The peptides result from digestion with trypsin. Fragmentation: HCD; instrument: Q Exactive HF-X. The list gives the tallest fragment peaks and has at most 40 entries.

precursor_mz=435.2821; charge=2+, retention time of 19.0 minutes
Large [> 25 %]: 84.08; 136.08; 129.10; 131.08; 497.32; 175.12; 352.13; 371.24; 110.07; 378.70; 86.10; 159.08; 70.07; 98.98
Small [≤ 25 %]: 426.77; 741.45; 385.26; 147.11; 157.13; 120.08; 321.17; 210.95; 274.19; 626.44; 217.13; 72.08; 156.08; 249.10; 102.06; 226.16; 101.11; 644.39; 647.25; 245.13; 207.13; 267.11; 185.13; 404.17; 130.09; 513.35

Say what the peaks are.
175.12 -> y1 | 385.26 -> y3 | 513.35 -> y4 | 626.44 -> y5 | 371.24 -> y6^2 | 101.11 -> a1 | 426.77 -> precursor-NH3^2 | 70.07 -> immonium P | 84.08 -> immonium K-NH3 | 86.10 -> immonium L/I

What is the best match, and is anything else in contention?
KDLKPIR (0.98)

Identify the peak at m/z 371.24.
For m/z 371.24, the assignment is y6^2: the last 6 residues (DLKPIR), charge 2+.

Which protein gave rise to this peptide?
Uncharacterized protein (Esi_0016_0015, D7FLG9), residues 14 to 20.

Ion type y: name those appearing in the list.
y1, y3, y4, y5 and y6.